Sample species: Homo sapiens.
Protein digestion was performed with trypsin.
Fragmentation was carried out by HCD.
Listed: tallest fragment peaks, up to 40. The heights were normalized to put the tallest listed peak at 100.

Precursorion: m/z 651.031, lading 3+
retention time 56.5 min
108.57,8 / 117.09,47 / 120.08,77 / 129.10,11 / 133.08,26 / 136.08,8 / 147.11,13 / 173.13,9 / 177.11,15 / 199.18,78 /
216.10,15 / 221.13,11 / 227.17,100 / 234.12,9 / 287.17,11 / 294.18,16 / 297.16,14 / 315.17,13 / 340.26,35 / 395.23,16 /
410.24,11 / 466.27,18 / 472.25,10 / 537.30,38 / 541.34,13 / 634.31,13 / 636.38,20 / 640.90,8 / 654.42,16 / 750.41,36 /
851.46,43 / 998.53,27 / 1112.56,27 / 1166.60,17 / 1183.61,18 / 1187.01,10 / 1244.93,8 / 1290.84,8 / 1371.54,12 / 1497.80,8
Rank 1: ILIIGGSIANFTNVAATFK picked at isotope +1 (confidence 85%) / something else (confidence 15%)
Molecular formula: C91H148N22O25 | Monoisotopic mass: 1949.0986 Da | Order not shown by the fragments: I4-S7
What each peak is: imm. F at 120.08; y1-H2O at 129.10; y1 at 147.11; a2 at 199.18; internal-TN at 216.10; b2 at 227.17; y2 at 294.18; b3 at 340.26; y3 at 395.23; y4 at 466.27; y5 at 537.30; y6 at 636.38; b7 at 654.42; y7 at 750.41; y8 at 851.46; y9 at 998.53; y10 at 1112.56; y11 at 1183.61